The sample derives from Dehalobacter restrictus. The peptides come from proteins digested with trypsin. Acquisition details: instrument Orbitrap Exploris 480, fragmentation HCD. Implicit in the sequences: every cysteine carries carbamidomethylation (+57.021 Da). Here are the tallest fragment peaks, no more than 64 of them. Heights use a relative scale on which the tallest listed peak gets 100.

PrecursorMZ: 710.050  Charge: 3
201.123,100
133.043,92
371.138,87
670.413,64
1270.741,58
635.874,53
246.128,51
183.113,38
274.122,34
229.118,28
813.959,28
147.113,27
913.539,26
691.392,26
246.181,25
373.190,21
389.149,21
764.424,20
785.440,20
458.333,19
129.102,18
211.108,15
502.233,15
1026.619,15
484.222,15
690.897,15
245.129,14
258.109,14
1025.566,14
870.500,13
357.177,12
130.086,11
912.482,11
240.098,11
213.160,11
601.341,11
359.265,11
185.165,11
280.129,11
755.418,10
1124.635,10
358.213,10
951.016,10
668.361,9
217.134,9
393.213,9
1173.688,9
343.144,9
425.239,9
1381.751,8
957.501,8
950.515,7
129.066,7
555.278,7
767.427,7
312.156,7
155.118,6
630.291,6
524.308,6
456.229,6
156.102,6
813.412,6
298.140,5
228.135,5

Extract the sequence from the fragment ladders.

Taking the precursor at m/z 710.050 with its charge of 3+, we get a neutral mass of 2127.128 Da.

We read the y series from the C-terminus, starting from water plus a proton (19.018):
y1 147.113: +128.095 = K
y2 246.181: +99.068 = V
y3 359.265: +113.084 = L/I
y4 458.333: +99.068 = V
y6 670.413: +212.080 = tentatively D + P, order unknown
y7 785.440: +115.027 = D
y8 913.539: +128.099 = K
y9 1026.619: +113.080 = L/I
y10 1173.688: +147.069 = F
y11 1270.741: +97.053 = P
Delta (MH+ - last y): 857.39 = a stretch that the mass alone does not identify

b series read N-terminus first; origin at a proton (1.007):
b2 229.118: +228.111 = tentatively D + L/I, or E + V, or M + P, order unknown
b3 389.149: +160.031 = C(+57.02)
b4 502.233: +113.084 = L/I

From b 502.233, y 1270.741 and the neutral mass: 356.17 = a stretch that the mass alone does not identify

So far the sequence reads (228.111 Da)CL(356.17 Da)PFLKD(212.080 Da)VLVK, with masses in place of the unread parts. Any L could be I.

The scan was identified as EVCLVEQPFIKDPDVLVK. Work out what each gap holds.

Gap 228.111 -> EV (228.111)
Gap 356.17 -> VEQ (356.170)
Gap 212.080 -> PD (212.080)
The whole peptide comes to 2127.129 Da, against 2127.128 measured.

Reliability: 99%
Fragment matches: [(129.102, "y1-H2O"), (130.086, "y1-NH3"), (133.043, "imm C(cam)"), (147.113, "y1"), (185.165, "int(LV-CO)"), (201.123, "a2"), (211.108, "b2-H2O"), (213.160, "int(LV)"), (217.134, "int(PF-CO)"), (229.118, "b2"), (240.098, "int(EQ-H2O)"), (245.129, "int(PF)"), (246.128, "int(CL-CO)"), (246.181, "y2"), (258.109, "int(EQ)"), (274.122, "int(CL)"), (312.156, "int(PDV)"), (357.177, "int(VEQ)"), (358.213, "int(PFI)"), (359.265, "y3"), (371.138, "b3-H2O"), (373.190, "int(VCL)"), (389.149, "b3"), (425.239, "int(PDVL)"), (458.333, "y4"), (484.222, "b4-H2O"), (502.233, "b4"), (524.308, "int(PDVLV)"), (635.874, "y11++"), (670.413, "y6"), (690.897, "y12-H2O++"), (691.392, "y12-NH3++"), (755.418, "y13-H2O++"), (764.424, "y13++"), (767.427, "y7-H2O"), (785.440, "y7"), (813.959, "y14++"), (870.500, "y15++"), (913.539, "y8"), (950.515, "y16++"), (951.016, "y16++ isotope"), (1026.619, "y9"), (1173.688, "y10"), (1270.741, "y11")]